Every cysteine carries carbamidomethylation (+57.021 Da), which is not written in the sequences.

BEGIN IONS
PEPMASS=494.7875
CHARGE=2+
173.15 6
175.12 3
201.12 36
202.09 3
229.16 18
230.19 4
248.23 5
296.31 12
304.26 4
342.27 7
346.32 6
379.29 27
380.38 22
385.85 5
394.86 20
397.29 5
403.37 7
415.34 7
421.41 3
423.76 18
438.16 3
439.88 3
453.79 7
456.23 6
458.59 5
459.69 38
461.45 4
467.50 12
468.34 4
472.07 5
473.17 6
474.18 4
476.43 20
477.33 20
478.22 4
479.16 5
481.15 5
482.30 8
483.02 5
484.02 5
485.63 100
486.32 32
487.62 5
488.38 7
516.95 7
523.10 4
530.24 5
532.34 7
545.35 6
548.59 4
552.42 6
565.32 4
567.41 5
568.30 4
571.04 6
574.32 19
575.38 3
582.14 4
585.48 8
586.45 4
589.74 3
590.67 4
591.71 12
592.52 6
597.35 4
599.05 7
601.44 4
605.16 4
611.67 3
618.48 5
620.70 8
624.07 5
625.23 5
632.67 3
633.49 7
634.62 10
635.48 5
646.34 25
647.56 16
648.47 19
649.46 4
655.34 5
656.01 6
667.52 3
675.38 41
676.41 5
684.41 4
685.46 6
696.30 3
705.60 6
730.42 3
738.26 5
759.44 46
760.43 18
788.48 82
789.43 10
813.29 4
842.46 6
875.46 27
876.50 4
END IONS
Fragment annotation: [(173.15, "a2+"), (201.12, "b2+"), (296.31, "b3-H2O+"), (394.86, "y7++"), (397.29, "b4-H2O+"), (415.34, "b4+"), (485.63, "prec-H2O++"), (530.24, "b5+"), (574.32, "y5+"), (575.38, "y5+ isotope"), (675.38, "y6+"), (676.41, "y6+ isotope"), (788.48, "y7+"), (789.43, "y7+ isotope"), (842.46, "b8+"), (875.46, "y8+"), (876.50, "y8+ isotope")]
Proposed peptide: ISLTDIAQK, 99%
Formula: C43H77N11O15 | Monoisotopic mass: 987.5601 Da | Mass error: +0.4 ppm | Bond coverage: 6 of 8 | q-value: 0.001

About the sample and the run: Derived from Magallana gigas. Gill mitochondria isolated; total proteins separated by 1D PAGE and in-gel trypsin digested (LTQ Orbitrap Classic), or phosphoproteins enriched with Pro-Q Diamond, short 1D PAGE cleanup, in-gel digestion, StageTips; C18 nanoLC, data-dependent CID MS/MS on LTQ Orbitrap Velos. Experimental condition: material: gill mitochondria; extract: phosphoprotein-enriched mitochondrial proteins. The digestion used trypsin. Fragments were measured at unit resolution, so match them within 0.5 m/z.